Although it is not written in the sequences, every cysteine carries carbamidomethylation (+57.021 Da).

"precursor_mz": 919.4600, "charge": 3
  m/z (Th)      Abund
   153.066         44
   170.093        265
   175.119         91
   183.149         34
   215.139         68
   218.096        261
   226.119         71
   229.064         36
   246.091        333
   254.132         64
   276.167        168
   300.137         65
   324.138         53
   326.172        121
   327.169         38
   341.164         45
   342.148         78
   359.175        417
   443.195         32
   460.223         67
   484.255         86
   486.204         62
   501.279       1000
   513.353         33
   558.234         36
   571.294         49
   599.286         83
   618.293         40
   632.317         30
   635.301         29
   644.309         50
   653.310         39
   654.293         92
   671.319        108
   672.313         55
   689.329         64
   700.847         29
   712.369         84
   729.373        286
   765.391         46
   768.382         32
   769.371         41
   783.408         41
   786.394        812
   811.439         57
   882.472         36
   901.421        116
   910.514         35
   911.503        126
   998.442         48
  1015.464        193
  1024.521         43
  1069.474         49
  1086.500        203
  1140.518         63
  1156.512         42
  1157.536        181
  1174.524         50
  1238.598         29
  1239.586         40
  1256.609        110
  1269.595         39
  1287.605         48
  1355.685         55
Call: (ac)-M(ox)ITGTAPLDGCILVVAANDGPMPQTR, strong, 90%
Elemental formula: C116H194N32O39S3
Calculated monoisotopic mass: 2755.3343 Da
Precursor error: +8.7 ppm
Intensity explained: 53%
Protein match: Elongation factor Tu, mitochondrial (TUFM, P49411)
Order not fixed by the main ion series: M1-L13, A17-N18, P23-Q24
Assignments:
y1 175.119
y2 276.167
y4 501.279
y5 632.317
y6 729.373
y7 786.394
y8 901.421
y10 1086.500
y11 1157.536
y12 1256.609
y13 1355.685
y4-NH3 484.255
y7-H2O 768.382
y7-NH3 769.371
y9-NH3 998.442
y10-NH3 1069.474
y11-NH3 1140.518
y12-H2O 1238.598
y12-NH3 1239.586
b4-H2O 443.195
internal IT 215.139
internal PQ 226.119
internal PLD 326.172
internal PQT 327.169

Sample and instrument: The sample material stems from Homo sapiens. The experiment used HCD for fragmentation.